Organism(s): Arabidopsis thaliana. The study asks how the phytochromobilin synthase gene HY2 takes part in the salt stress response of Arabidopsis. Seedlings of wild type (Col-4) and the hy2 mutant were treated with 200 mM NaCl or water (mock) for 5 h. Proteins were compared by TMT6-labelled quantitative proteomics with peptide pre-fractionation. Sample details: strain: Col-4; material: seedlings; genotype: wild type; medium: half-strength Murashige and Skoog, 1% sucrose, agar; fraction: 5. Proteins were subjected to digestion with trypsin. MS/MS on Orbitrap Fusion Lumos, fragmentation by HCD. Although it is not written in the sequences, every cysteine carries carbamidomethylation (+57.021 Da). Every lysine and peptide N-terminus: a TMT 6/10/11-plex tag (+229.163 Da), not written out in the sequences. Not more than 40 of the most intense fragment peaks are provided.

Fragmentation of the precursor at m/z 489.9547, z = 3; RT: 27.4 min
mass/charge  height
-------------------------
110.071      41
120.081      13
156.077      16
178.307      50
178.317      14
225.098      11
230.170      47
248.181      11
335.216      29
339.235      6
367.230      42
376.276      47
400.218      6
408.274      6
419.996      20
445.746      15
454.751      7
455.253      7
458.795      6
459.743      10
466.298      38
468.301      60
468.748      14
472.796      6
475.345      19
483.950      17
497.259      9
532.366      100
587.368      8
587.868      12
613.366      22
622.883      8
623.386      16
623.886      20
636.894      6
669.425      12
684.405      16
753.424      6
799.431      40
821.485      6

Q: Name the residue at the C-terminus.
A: Lysine (K).

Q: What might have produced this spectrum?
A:
1) HVFAN[+0.9840]HGVK (0.99)

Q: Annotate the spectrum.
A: 110.071 imm. H | 120.081 imm. F | 230.170 intact tag | 335.216 y(4)^2+ | 339.235 a(1) | 367.230 b(1) | 376.276 y(1) | 400.218 b(5)^2+ | 459.743 b(6)-H2O^2+ | 466.298 b(2) | 468.748 b(6)^2+ | 475.345 y(2) | 483.950 prec-H2O^3+ | 497.259 b(7)^2+ | 532.366 y(3) | 613.366 b(3) | 669.425 y(4) | 684.405 b(4) | 799.431 b(5)

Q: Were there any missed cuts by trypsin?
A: No missed sites.

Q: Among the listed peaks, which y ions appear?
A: y1, y2, y3 and y4.

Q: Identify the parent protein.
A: Dihydrolipoyl dehydrogenase 2, mitochondrial (LPD2, Q9M5K2), residues 105 to 113; number of other genes with the same peptide: 1.